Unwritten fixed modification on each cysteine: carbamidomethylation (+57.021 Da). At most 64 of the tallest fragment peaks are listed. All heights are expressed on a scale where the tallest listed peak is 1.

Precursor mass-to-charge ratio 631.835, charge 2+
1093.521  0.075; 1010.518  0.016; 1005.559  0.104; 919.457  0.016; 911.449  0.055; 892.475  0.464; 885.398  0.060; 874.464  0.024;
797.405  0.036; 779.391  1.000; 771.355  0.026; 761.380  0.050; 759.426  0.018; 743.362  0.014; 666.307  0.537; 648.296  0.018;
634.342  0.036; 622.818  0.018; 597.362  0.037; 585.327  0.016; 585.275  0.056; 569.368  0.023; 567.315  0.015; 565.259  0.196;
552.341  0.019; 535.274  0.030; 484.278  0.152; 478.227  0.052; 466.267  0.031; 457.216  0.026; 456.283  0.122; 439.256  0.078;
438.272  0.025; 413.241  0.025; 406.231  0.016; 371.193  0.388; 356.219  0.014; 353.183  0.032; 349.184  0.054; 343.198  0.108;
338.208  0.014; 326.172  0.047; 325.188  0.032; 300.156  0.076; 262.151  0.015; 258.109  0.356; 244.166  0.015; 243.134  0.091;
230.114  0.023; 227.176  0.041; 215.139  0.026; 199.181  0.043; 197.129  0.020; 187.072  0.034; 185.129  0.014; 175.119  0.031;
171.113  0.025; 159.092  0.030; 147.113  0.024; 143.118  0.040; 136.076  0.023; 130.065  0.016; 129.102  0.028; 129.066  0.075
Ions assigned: 175.119: y(1); 262.151: y(2); 349.184: y(3); 478.227: y(4); 565.259: y(5); 666.307: y(6); 779.391: y(7); 892.475: y(8); 1005.559: y(9); 129.066: b(2); 258.109: b(3); 371.193: b(4); 484.278: b(5); 597.362: b(6); 648.296: y(6)-H2O; 761.380: y(7)-H2O; 874.464: y(8)-H2O; 353.183: b(4)-H2O; 466.267: b(5)-H2O; 230.114: a(3); 343.198: a(4); 456.283: a(5); 569.368: a(6); 187.072: int GE; 197.129: int LT-H2O; 199.181: int LI-CO; 215.139: int LT; 227.176: int LI; 243.134: int EL; 300.156: int GEL; 338.208: int ELI-H2O; 356.219: int ELI; 413.241: int GELI
Candidate: AGELILTSESSR (secure)
Matched intensity: 82%
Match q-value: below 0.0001
Order not shown by the fragments: A1-G2
Probable co-eluting peptide: NRADQWNVNYVETSAK/3 at m/z 632.31, with 147.113: y(1); 406.231: y(4); 457.216: b(4); 535.274: y(5); 585.275: b(5); 634.342: y(6); 771.355: b(6); 797.405: y(7); 885.398: b(7); 911.449: y(8); 1010.518: y(9)

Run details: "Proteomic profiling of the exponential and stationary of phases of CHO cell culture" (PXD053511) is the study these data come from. Taxon: Cricetulus griseus. Cells treated briefly with cycloheximide, pelleted, RIPA lysis with sonication, semi-automated SP3 tryptic digestion; nano-LC C18 (50 cm PepMap) 140 min gradient, Orbitrap Eclipse positive-mode DDA with HCD, Orbitrap MS2. Cleavage enzyme: trypsin. Instrument: Orbitrap Eclipse, HCD.